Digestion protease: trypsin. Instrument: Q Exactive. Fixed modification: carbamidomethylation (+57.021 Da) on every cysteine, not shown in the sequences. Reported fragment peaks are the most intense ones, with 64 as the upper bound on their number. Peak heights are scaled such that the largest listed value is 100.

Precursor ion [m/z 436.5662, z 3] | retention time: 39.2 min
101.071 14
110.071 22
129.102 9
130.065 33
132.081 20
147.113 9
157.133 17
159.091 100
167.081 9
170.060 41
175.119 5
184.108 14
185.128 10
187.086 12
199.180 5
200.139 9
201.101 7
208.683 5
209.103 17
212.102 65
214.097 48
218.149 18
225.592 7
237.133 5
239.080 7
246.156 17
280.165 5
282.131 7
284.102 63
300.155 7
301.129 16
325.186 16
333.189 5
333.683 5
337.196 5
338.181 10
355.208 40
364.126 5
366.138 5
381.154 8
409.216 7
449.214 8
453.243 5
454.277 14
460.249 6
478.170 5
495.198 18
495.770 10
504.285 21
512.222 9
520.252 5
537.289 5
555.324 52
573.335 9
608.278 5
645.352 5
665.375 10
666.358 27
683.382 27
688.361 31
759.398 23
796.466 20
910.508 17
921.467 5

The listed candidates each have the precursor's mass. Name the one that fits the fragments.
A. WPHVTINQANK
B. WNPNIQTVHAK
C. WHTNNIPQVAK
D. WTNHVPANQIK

Candidate B. How many b and y ions match? 2 for A, 11 for B, 2 for C and 2 for D.

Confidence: 99%
Assigned peaks:
imm Q 101.071
imm H 110.071
y1-H2O 129.102
y1 147.113
imm W 159.091
NP-CO internal 184.108
y2-H2O 200.139
HA internal 209.103
NP internal 212.102
y2 218.149
VH internal 237.133
b2-NH3 284.102
b2 301.129
PNI internal 325.186
y6-H2O++ 333.189
y6-NH3++ 333.683
y3-H2O 337.196
y3-NH3 338.181
y3 355.208
b3-NH3 381.154
TVHA internal 409.216
PNIQ internal 453.243
y4 454.277
b4-NH3 495.198
y9-NH3++ 495.770
y9++ 504.285
b4 512.222
y5 555.324
b5-NH3 608.278
y6-H2O 665.375
y6-NH3 666.358
y6 683.382
y7 796.466
y8 910.508